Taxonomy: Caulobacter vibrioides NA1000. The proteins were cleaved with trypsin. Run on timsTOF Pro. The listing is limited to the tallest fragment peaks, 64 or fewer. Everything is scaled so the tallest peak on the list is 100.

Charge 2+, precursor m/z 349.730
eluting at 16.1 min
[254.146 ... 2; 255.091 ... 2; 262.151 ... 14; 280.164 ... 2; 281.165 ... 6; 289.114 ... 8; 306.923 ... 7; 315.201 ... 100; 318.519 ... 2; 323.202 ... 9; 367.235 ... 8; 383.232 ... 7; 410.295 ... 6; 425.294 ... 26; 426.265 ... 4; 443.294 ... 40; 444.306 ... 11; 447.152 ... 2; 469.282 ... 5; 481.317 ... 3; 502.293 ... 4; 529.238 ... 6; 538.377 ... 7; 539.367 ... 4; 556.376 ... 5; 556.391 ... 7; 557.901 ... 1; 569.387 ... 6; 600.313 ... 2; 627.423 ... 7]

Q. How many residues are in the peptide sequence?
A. 7 residues in total.

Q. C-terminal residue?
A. Lysine (K).

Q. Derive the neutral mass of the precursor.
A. With 1.00728 as the proton mass, (m/z − 1.00728) × 2 = 697.445 Da.

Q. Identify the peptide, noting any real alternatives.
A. AAIKPAK (99%)

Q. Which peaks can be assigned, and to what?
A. {"315.201": "y(3)", "443.294": "y(4)", "367.235": "b(4)-NH3", "627.423": "y(6)", "556.376": "y(5)", "426.265": "y(4)-NH3", "481.317": "b(5)"}